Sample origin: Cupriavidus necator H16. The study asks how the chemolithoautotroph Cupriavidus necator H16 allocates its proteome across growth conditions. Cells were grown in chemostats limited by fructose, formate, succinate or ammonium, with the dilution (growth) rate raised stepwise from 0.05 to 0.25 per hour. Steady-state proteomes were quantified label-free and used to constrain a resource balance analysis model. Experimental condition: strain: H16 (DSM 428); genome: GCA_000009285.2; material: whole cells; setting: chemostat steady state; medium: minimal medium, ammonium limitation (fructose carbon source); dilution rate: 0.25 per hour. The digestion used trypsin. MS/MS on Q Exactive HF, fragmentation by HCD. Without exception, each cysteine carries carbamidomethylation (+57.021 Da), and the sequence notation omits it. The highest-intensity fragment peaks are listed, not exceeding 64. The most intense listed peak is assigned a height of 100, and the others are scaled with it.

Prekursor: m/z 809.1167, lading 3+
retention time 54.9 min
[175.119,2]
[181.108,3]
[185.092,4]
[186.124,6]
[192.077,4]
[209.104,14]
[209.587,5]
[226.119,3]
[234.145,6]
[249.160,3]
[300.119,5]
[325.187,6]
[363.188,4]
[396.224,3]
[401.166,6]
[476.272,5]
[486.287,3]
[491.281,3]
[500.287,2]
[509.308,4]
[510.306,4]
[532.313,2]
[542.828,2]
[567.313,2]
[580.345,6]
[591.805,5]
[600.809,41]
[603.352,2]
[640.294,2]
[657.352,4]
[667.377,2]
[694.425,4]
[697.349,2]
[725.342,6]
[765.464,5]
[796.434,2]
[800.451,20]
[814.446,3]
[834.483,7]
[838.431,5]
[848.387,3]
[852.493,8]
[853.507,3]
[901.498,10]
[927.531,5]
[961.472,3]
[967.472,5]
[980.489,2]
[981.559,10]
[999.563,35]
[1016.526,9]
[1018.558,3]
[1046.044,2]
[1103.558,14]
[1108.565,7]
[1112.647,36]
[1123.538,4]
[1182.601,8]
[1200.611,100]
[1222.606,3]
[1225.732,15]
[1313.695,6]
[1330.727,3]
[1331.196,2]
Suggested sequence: GKPQVALASFIIPSDTPNIIESK
Reliability: almost certain
Lower-ranked matches: none
Mods: none
Precursor mass error: +0.8 ppm
Bonds covered: 15 of 22
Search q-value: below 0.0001
Source protein: NADPH-dependent 7-cyano-7-deazaguanine reductase (queF, Q0KEJ5)
Protein's organism: Cupriavidus necator
Order taken from the database: G1-K2, P3-V5, A6-L7, P17-I19, S22-K23
Ions assigned: 185.092: int. PS; 186.124: b(2); 226.119: int. PQ; 234.145: y(2); 300.119: int. PSD; 325.187: int. PQV; 363.188: y(3); 396.224: int. PQVA; 401.166: int. PSDT; 476.272: y(4); 491.281: b(10)-H2O^2+; 500.287: b(10)^2+; 509.308: int. PQVAL; 510.306: b(5); 567.313: int. PNIIE; 580.345: int. PQVALA; 591.805: y(11)-H2O^2+; 600.809: y(11)^2+; 657.352: y(12)^2+; 694.425: b(7); 765.464: b(8); 800.451: y(7); 834.483: b(9)-H2O; 852.493: b(9); 901.498: y(8); 981.559: b(10)-H2O; 999.563: b(10); 1016.526: y(9); 1103.558: y(10); 1112.647: b(11); 1182.601: y(11)-H2O; 1200.611: y(11); 1225.732: b(12); 1313.695: y(12)